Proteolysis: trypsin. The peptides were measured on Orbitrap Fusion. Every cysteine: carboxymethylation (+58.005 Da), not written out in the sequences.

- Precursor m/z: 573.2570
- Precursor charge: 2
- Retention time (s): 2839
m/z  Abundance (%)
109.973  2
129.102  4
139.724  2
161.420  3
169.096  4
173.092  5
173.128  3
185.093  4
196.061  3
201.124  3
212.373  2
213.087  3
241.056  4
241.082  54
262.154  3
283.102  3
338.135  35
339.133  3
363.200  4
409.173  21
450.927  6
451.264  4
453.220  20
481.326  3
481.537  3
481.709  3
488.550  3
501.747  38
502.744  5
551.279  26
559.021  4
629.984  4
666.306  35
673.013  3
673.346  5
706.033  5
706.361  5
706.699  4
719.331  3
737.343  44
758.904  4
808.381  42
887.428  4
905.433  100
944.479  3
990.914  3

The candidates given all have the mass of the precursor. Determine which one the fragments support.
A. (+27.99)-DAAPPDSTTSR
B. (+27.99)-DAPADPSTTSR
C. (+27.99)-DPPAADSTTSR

C, which is (+27.99)-DPPAADSTTSR.

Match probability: 90%
Peak labels: 262.15: y2+; 363.20: y3+; 551.28: y5+; 666.31: y6+; 737.34: y7+; 808.38: y8+; 905.43: y9+; 453.22: y9++; 501.75: y10++; 241.08: b2+; 338.14: b3+; 409.17: b4+; 719.33: y7-H2O+; 887.43: y9-H2O+; 213.09: a2+; 169.10: internal PA